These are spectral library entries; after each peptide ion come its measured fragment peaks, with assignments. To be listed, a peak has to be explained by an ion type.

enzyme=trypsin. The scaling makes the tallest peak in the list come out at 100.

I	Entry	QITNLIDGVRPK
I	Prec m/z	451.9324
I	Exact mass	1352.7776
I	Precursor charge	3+
idx,mass/charge,intensity [%],ion
1,101.071,7,a1
2,129.102,32,y1-H2O
3,130.086,7,y1-NH3
4,147.112,17,y1
5,214.154,14,a2
6,224.138,6,b2-H2O
7,225.122,7,b2-NH3
8,242.149,9,b2
9,244.164,8,y2
10,278.680,10,y5^2
11,313.197,6,int(GVR)
12,326.169,6,b3-NH3
13,329.180,10,int(ITN)
14,336.194,7,y6^2
15,392.736,5,y7^2
16,400.265,6,y3
17,428.223,10,int(DGVR)
18,439.228,29,b4-H2O
19,457.239,9,b4
20,499.332,4,y4
21,506.300,3,y9^2
22,539.330,4,y5-NH3
23,552.312,31,b5-H2O
24,553.294,12,b5-NH3
25,556.354,59,y5
26,556.820,4,y10^2
27,570.321,9,b5
28,653.370,8,y6-H2O
29,654.359,6,y6-NH3
30,671.381,100,y6
31,766.454,4,y7-H2O
32,784.465,22,y7
33,897.545,8,y8
END
Estimated probability: 0.95

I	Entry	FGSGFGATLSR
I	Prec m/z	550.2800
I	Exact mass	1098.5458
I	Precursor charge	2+
idx,mass/charge,intensity [%],ion
1,101.071,9,int(GA-CO)
2,120.081,100,imm(F)
3,129.066,2,int(GA)
4,145.060,4,int(GS)
5,145.097,2,int(AT-CO)
6,155.081,2,int(AT-H2O)
7,157.108,2,y1-H2O
8,158.092,5,y1-NH3
9,173.092,2,int(AT)
10,173.128,9,int(LS-CO)
11,175.118,26,y1
12,177.102,12,a2
13,183.112,2,int(LS-H2O)
14,187.143,69,int(TL-CO)
15,197.128,4,int(TL-H2O)
16,201.123,9,int(LS)
17,205.097,24,b2
18,212.102,2,int(GAT-H2O)
19,215.138,14,int(TL)
20,230.112,2,int(GAT)
21,245.124,2,y2-NH3
22,262.150,6,y2
23,274.117,5,b3-H2O
24,292.128,5,b3
25,321.155,4,a4
26,331.139,4,b4-H2O
27,349.150,4,b4
28,375.233,6,y3
29,376.208,2,y7^2
30,439.229,4,y9-H2O^2
31,467.740,3,y10-H2O^2
32,476.283,11,y4
33,547.319,10,y5
34,586.329,3,y6-H2O
35,604.339,60,y6
36,751.406,18,y7
37,808.428,23,y8
38,895.459,22,y9
39,934.470,2,y10-H2O
40,952.482,27,y10
END
Estimated probability: 0.99